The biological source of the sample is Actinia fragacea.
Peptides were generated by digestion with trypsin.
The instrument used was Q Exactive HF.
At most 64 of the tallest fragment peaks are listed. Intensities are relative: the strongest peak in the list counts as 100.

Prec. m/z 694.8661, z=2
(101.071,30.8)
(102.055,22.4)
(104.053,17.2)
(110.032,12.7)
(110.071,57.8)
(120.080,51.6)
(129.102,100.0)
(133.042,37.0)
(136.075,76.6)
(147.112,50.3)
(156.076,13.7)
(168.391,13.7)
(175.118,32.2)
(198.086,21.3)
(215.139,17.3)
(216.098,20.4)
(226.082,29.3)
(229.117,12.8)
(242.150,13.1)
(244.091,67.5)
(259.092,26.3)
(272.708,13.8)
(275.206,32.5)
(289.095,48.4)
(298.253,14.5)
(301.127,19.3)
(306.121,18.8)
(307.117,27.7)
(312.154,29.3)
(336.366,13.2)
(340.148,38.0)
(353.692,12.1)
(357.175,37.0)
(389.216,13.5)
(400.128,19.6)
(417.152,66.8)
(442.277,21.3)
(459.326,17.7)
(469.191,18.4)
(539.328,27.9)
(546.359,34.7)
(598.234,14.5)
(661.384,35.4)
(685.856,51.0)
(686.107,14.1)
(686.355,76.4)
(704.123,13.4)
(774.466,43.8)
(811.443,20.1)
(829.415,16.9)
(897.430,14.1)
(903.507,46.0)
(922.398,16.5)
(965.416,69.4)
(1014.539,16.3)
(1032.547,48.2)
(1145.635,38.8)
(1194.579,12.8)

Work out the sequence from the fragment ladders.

The 2+ precursor at m/z 694.8661 corresponds to a neutral mass of 1387.718 Da.

Starting from water plus a proton (19.018), the y series reads from the C-terminus:
y1 147.112: +128.094 = K
y2 275.206: +128.094 = K
y4 459.326: +184.120 = a gap that could be A + L/I
y5 546.359: +87.033 = S
y6 661.384: +115.025 = D
y7 774.466: +113.082 = L/I
y8 903.507: +129.041 = E
y9 1032.547: +129.040 = E
y10 1145.635: +113.088 = L/I
Going from the last y ion to the whole peptide (MH+): 243.09 = a gap that could be D + Q, or E + N, or G + W

The b series goes from the N-terminus, and its starting value is a proton (1.007):
b2 244.091: +243.084 = a gap that could be D + Q, or E + N, or G + W
b3 357.175: +113.084 = L/I

From these steps alone: <gap 243.084>LEELDS<gap 184.120>KK. L = Leu or Ile.

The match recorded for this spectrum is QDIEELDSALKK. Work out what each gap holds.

- QD: calculated 243.086, observed 243.084
- AL: calculated 184.121, observed 184.120
Whole peptide: calculated 1387.719 Da, measured 1387.718.

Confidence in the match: confident
Identified fragments: 147.112 (y1), 275.206 (y2), 459.326 (y4), 546.359 (y5), 661.384 (y6), 774.466 (y7), 903.507 (y8), 1032.547 (y9), 1145.635 (y10), 244.091 (b2), 357.175 (b3), 129.102 (y1-18), 1014.539 (y9-18), 226.082 (b2-18), 340.148 (b3-17), 469.191 (b4-17), 598.234 (b5-17), 101.071 (a1), 216.098 (a2), 685.856 (parent-18^2), 686.355 (parent-17^2), 229.117 (DI internal), 259.092 (EE internal), 102.055 (immonium E)